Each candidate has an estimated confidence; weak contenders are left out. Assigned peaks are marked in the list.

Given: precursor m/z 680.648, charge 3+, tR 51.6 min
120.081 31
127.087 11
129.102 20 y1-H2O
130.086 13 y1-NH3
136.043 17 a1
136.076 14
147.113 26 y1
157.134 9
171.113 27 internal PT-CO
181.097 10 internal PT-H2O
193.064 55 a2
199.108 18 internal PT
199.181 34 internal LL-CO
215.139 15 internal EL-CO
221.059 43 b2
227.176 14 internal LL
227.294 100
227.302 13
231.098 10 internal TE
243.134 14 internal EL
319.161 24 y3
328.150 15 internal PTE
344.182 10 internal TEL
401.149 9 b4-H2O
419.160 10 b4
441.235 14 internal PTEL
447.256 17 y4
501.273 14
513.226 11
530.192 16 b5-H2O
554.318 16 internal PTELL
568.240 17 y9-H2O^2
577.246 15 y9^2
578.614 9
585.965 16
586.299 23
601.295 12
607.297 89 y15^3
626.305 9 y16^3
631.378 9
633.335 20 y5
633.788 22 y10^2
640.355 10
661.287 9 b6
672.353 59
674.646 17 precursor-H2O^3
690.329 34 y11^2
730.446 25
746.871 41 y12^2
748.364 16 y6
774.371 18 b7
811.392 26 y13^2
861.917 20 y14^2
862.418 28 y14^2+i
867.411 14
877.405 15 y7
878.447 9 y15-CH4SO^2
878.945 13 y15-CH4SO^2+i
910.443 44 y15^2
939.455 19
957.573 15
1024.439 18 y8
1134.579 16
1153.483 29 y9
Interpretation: M[Dioxidation]GPTELLIEM[Oxidation]EDWKGDK
Confidence: 0.90
Other candidates: -
Molecular formula: C87H138N20O32S2; Matched intensity: 69%; Cleavages seen: 15 of 16; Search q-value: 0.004; Source protein: Fibrinogen beta chain (FGB, P02675); Position in protein: 335-351; Organism: Homo sapiens; Measured neutral mass: 2038.922 Da; Residues the ladder does not order: G15-D16

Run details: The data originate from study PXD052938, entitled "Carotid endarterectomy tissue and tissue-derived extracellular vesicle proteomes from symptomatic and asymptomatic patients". Species: Homo sapiens. Proteins were cut into peptides with trypsin. Instrument: Orbitrap Exploris 480, HCD.